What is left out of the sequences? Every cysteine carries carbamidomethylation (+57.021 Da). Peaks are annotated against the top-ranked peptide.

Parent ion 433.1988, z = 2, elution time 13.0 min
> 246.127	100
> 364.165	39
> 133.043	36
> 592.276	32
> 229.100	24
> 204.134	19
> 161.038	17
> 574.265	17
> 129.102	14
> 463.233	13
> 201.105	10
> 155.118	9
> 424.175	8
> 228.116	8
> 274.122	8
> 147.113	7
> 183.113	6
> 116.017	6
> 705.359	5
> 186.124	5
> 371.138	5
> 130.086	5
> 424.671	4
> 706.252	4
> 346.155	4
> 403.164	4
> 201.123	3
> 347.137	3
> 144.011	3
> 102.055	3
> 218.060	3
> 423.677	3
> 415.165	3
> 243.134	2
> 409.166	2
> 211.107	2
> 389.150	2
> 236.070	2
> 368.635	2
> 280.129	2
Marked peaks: imm E = 102.055, y1-18 = 129.102, y1-17 = 130.086, a1 = 133.043, y1 = 147.113, y2-18 = 186.124, y2 = 204.134, internal CG = 218.060, internal IE = 243.134, a2 = 246.127, b2 = 274.122, y3-18 = 346.155, y3-17 = 347.137, y3 = 364.165, internal EVC-18 = 371.138, internal EVC = 389.150, b3 = 403.164, y4 = 463.233, y5-18 = 574.265, y5 = 592.276, y6 = 705.359
Proposed peptide: CIEVCGK
Match probability: 99%
Modifications: only the fixed ones
Molecular formula: C34H60N10O12S2
Monoisotopic mass: 864.3834 Da
Share of listed intensity explained: 73%
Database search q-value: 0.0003

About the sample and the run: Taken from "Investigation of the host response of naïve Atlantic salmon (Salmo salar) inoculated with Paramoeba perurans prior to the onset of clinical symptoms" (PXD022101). The biological material was derived from Salmo salar. Sample details: material: blood serum. Protease for the digest: trypsin. Spectra from Q Exactive, fragmentation method HCD.